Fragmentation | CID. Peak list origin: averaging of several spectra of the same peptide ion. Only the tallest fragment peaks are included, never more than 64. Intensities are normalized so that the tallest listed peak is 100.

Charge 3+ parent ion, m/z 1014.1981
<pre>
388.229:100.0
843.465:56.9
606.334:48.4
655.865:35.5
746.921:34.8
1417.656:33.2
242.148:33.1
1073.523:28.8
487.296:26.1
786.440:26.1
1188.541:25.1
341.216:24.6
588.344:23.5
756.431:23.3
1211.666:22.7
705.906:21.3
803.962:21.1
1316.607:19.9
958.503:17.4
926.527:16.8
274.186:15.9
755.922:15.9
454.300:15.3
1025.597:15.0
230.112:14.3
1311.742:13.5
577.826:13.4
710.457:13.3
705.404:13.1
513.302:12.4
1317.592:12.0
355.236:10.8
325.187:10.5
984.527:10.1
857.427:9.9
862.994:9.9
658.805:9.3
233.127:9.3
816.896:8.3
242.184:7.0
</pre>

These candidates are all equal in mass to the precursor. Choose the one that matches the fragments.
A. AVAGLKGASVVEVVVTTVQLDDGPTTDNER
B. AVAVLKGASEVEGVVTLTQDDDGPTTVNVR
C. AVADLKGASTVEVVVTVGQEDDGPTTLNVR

Best fit: B

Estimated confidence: 0.99
Peak assignments:
274.19 y2
388.23 y3
487.30 y4
588.34 y5
786.44 y7
843.47 y8
958.50 y9
1073.52 y10
1188.54 y11
1316.61 y12
658.81 y12^2
1417.66 y13
242.15 b3
341.22 b4
454.30 b5
710.46 b8
926.53 b10
1025.60 b11
513.30 b11^2
577.83 b12^2
1211.67 b13
606.33 b13^2
655.87 b14^2
705.40 b15^2
755.92 b16^2
862.99 b18^2
984.53 b20^2
857.43 y16-NH3^2
746.92 b16-H2O^2
803.96 b17-NH3^2
230.11 internal-TQ
242.18 internal-LK
705.91 b15^2 iso1
756.43 b16^2 iso1
1317.59 y12 iso1